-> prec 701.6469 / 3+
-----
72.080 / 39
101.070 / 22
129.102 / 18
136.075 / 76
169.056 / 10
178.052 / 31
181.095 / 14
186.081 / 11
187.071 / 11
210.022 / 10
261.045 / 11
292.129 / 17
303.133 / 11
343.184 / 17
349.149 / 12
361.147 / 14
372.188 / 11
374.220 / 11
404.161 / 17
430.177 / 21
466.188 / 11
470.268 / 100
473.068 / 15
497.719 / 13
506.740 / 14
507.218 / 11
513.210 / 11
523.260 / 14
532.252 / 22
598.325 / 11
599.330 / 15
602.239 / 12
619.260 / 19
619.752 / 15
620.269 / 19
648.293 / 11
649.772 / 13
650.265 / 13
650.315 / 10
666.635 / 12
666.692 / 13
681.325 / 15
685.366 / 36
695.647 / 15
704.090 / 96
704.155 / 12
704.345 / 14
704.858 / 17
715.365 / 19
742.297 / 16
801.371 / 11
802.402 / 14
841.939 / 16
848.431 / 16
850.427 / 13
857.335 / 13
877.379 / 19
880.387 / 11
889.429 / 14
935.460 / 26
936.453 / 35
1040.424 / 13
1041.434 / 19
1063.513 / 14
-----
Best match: SGC[Carbamidomethyl]VKDETYQSYSQPSPR[Methyl]
Probability: 85%
Also possible: another sequence or form - 15%
Modifications: carbamidomethylation on C3 and methylation on R18
Formula: C88H135N25O33S
Precursor error: -8.8 ppm
What each peak is:
470.268 → y4
598.325 → y5
685.366 → y6
343.184 → y6++
848.431 → y7
935.460 → y8
1063.513 → y9
404.161 → b4
532.252 → b5
877.379 → b8
1040.424 → b9
523.260 → y9-H2O++
430.177 → b8-H2O++
619.260 → b11-H2O++
619.752 → b11-NH3++
695.647 → precursor-H2O+++
466.188 → internal-QSYS
72.080 → imm V
101.070 → imm Q
136.075 → imm Y

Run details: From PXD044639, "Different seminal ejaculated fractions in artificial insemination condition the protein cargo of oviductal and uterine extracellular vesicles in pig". Organism(s): Sus scrofa domesticus. Conditions of this sample: strain: Large White x Landrace crossbred sows; time: day 6 after onset of estrus or insemination; method: Agilent 6550 Q-TOF, reversed-phase C18, positive ESI, auto MS/MS. The digestion used trypsin. Dissociation method: CID.